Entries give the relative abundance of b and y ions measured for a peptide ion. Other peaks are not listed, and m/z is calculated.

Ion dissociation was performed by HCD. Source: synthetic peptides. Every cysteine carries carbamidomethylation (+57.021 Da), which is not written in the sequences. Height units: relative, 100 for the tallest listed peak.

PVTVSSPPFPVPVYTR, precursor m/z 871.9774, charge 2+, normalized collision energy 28
<pre>
- 175.119   4% "y1"
- 197.128   18% "b2"
- 276.167   2% "y2"
- 298.176   32% "b3"
- 397.245   18% "b4"
- 439.230   7% "y3"
- 484.277   14% "b5"
- 538.298   11% "y4"
- 538.300   11% "y9(2+)"
- 571.309   17% "b6"
- 586.827   82% "y10(2+)"
- 630.343   4% "y11(2+)"
- 635.351   25% "y5"
- 668.361   6% "b7"
- 723.393   2% "y13(2+)"
- 734.420   3% "y6"
- 831.472   20% "y7"
- 912.483   3% "b9"
- 978.541   3% "y8"
- 1075.594   21% "y9"
- 1108.604   5% "b11"
- 1172.646   100% "y10"
- 1259.678   23% "y11"
- 1346.710   33% "y12"
- 1445.779   8% "y13"
- 1546.826   8% "y14"
</pre>

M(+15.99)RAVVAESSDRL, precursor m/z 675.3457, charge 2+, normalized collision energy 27
<pre>
- 132.102   1% "y1"
- 288.203   100% "y2"
- 304.144   10% "b2"
- 375.181   3% "b3"
- 403.230   3% "y3"
- 474.249   5% "b4"
- 490.262   3% "y4"
- 573.318   12% "b5"
- 577.294   46% "y5"
- 609.798   45% "b11(2+)"
- 706.337   6% "y6"
- 773.397   31% "b7"
- 777.374   17% "y7"
- 860.429   4% "b8"
- 876.442   13% "y8"
- 975.511   8% "y9"
- 1046.548   16% "y10"
- 1062.488   37% "b10"
</pre>

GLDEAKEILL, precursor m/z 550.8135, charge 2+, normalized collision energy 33
<pre>
- 132.102   84% "y1"
- 171.113   43% "b2"
- 245.186   50% "y2"
- 286.140   27% "b3"
- 307.661   1% "b6(2+)"
- 358.270   1% "y3"
- 372.182   4% "b7(2+)"
- 415.182   10% "b4"
- 428.724   1% "b8(2+)"
- 486.219   23% "b5"
- 487.313   1% "y4"
- 614.314   16% "b6"
- 615.408   9% "y5"
- 686.445   9% "y6"
- 743.357   100% "b7"
- 815.487   5% "y7"
- 856.441   92% "b8"
- 930.514   11% "y8"
- 969.525   16% "b9"
</pre>